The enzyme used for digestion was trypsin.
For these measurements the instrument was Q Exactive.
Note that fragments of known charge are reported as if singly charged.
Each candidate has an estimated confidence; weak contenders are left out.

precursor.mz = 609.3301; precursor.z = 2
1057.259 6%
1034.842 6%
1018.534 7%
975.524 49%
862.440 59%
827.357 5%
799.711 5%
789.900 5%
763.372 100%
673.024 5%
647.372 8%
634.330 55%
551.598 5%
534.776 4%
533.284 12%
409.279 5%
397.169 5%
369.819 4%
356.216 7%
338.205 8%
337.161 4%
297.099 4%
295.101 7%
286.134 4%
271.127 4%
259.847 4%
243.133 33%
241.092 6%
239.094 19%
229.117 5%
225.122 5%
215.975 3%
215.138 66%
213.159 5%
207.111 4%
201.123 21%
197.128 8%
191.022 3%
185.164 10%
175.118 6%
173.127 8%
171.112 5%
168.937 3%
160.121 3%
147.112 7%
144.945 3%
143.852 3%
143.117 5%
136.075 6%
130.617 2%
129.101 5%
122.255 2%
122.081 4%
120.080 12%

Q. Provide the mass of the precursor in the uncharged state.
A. Neutral mass = 2 × (m/z − 1.00728) = 1216.646 Da.

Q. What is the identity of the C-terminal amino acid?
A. Arginine, symbol R.

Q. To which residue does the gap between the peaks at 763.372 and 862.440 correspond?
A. Observed 99.068, residue mass 99.068, matched to valine (V).

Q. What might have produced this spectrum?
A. EILVETGLMGR (99%)

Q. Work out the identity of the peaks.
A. internal GL-CO (143.117) | internal GL (171.112) | y1 (175.118) | internal LV-CO (185.164) | internal VE-CO (201.123) | internal LV (213.159) | a2 (215.138) | b2-H2O (225.122) | internal VE (229.117) | b2 (243.133) | b3-H2O (338.205) | b3 (356.216) | y5 (533.284) | y6 (634.330) | y7 (763.372) | y8 (862.440) | y9 (975.524)